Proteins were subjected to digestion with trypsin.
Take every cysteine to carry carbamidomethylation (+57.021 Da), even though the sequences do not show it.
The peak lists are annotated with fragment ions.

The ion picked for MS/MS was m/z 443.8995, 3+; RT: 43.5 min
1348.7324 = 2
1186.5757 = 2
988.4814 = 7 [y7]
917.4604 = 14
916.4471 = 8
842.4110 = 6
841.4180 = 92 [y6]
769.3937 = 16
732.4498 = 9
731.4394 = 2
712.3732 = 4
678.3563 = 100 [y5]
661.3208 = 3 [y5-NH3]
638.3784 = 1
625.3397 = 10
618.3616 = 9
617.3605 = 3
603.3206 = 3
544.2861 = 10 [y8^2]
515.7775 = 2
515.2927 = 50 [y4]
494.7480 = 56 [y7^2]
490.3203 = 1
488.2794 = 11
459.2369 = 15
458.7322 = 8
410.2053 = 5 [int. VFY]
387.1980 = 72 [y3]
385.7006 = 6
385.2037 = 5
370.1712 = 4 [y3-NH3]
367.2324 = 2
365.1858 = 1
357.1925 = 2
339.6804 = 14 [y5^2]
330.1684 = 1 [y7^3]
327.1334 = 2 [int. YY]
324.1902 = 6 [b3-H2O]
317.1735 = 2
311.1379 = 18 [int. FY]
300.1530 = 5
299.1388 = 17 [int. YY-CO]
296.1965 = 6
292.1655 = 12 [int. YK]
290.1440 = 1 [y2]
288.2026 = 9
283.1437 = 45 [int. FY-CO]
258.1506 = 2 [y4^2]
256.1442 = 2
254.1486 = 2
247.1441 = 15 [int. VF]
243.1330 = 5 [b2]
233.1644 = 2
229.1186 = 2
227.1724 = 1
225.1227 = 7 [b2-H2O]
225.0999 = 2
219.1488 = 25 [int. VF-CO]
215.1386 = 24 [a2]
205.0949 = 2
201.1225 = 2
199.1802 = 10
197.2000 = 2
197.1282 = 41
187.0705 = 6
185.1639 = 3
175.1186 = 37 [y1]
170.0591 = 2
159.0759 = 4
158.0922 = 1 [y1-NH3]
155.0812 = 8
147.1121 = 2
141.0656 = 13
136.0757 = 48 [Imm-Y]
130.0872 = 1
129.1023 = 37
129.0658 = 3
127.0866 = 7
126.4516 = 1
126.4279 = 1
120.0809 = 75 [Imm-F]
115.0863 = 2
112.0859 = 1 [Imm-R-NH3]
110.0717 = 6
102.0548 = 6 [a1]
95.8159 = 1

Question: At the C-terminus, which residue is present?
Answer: R, arginine.

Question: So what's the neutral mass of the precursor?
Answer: Mass (neutral) 1328.677 Da, computed as (m/z − 1.00728) × 3.

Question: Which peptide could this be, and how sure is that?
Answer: ELVFYYKPDR (confident, 99%)
Further peaks fit a co-eluting peptide: ADLIFGSHAELR, charge 3, m/z 443.57; its peaks: 187.0705 [b2] | 288.2026 [y2] | 300.1530 [b3] | 488.2794 [y4] | 625.3397 [y5] | 712.3732 [y6] | 769.3937 [y7]